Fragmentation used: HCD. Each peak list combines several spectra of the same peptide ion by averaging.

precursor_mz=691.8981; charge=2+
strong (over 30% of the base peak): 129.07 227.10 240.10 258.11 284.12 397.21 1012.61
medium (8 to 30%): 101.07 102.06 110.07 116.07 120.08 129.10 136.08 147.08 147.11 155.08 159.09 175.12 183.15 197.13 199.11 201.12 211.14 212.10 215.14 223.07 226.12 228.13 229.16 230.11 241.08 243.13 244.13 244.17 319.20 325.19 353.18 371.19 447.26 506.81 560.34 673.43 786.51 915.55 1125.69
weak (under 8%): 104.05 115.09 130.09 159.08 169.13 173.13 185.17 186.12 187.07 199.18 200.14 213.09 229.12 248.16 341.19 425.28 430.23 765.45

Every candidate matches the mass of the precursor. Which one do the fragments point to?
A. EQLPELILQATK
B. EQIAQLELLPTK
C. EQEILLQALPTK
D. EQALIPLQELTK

A fits best. Matched b and y ions per candidate: 13 for A, 7 for B, 4 for C and 5 for D.

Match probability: 0.99
Identified fragments:
* 147.11 = y1
* 248.16 = y2
* 319.20 = y3
* 447.26 = y4
* 560.34 = y5
* 673.43 = y6
* 786.51 = y7
* 915.55 = y8
* 1012.61 = y9
* 506.81 = y9++
* 1125.69 = y10
* 258.11 = b2
* 371.19 = b3
* 129.10 = y1-H2O
* 130.09 = y1-NH3
* 430.23 = y4-NH3
* 240.10 = b2-H2O
* 241.08 = b2-NH3
* 353.18 = b3-H2O
* 102.06 = a1
* 230.11 = a2
* 183.15 = LP-CO internal
* 199.11 = PE-CO internal
* 211.14 = LP internal
* 215.14 = EL-CO internal
* 227.10 = PE internal
* 243.13 = EL internal
* 101.07 = immonium Q